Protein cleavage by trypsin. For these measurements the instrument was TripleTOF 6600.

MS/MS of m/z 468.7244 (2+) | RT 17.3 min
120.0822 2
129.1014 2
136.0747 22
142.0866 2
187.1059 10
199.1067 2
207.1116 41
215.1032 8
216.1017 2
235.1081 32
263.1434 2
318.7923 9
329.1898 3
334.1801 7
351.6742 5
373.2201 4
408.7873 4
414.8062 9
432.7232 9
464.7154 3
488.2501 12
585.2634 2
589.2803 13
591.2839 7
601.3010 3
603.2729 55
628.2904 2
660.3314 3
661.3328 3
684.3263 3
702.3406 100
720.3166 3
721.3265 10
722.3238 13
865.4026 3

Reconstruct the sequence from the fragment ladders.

The precursor appears at m/z 468.7244 with charge 2+; its neutral mass is 935.434 Da.

Stepping through the y ions from the C-terminus, beginning from water plus a proton (19.018):
y(n) 373.2201: +354.2023 = an unresolved gap
y(n) 488.2501: +115.0300 = D
y(n) 603.2729: +115.0228 = D
y(n) 702.3406: +99.0677 = V
y(n) 865.4026: +163.0620 = Y
Intact peptide (MH+) less the final y ion: 71.04 = A

For the b series, read from the N-terminus and start from a proton (1.007):
b2 235.1081: +234.1008 = tentatively A + Y, or F + S, or H + P, order unknown
b3 334.1801: +99.0720 = V

Partial sequence: AYVDD[gap 354.2023].

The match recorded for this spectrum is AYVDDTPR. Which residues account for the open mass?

Gap 354.2023 -> TPR (354.202)
Calculated mass 935.435 Da; observed 935.434 Da.

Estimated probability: 99%
Assignments: imm. Y (136.0747) | VD-CO internal (187.1059) | TP internal (199.1067) | a2 (207.1116) | VD internal (215.1032) | b2 (235.1081) | b3 (334.1801) | y6++ (351.6742) | y3 (373.2201) | y4 (488.2501) | y5-H2O (585.2634) | y5 (603.2729) | y6-H2O (684.3263) | y6 (702.3406) | y7 (865.4026)